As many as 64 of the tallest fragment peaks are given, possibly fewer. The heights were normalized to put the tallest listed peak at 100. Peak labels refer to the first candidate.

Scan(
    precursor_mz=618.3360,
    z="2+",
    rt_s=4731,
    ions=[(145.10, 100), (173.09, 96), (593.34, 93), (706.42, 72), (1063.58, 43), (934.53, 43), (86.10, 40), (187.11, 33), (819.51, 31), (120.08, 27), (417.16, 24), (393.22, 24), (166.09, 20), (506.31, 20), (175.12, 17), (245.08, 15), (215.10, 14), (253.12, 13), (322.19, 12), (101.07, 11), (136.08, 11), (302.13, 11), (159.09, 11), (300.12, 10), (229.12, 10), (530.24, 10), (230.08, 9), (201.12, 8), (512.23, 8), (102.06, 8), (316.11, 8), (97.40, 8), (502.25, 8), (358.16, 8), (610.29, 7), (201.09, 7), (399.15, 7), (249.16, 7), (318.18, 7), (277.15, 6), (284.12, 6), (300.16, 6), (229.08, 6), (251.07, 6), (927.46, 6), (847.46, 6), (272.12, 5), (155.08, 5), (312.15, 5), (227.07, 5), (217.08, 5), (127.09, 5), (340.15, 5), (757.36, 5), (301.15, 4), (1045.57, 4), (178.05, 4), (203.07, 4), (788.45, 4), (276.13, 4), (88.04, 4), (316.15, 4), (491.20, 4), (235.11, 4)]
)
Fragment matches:
- 86.10: immonium L/I
- 88.04: immonium D
- 102.06: immonium E
- 120.08: immonium F
- 145.10: a2
- 155.08: b2-H2O
- 173.09: b2
- 175.12: y1
- 201.09: AE internal
- 201.12: LS internal
- 217.08: ED-CO internal
- 227.07: ED-H2O internal
- 229.12: DL internal
- 245.08: ED internal
- 284.12: b3-H2O
- 302.13: b3
- 316.11: AED internal
- 322.19: y2
- 340.15: EDL-H2O internal
- 358.16: EDL internal
- 393.22: y3
- 399.15: b4-H2O
- 417.16: b4
- 502.25: a5
- 506.31: y4
- 512.23: b5-H2O
- 530.24: b5
- 593.34: y5
- 706.42: y6
- 819.51: y7
- 934.53: y8
- 1045.57: y9-H2O
- 1063.58: y9
Sequence: TAEDLLSIAFR - near certain, 99%
Modifications: none | Chemical formula: C55H90N14O18 | Monoisotopic mass: 1234.6558 Da | Explained intensity: 76% | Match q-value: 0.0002

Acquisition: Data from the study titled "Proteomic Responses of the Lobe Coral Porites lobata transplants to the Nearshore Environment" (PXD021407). Source species: Porites lobata. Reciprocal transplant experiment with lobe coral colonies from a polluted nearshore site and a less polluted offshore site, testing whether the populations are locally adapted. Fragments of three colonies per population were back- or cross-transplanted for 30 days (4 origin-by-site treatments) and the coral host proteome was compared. The sample: material: coral fragment; extract: host S9 post-mitochondrial protein fraction, tryptic digest. Proteins were digested with trypsin. For these measurements the instrument was Q Exactive and fragmentation was done by HCD.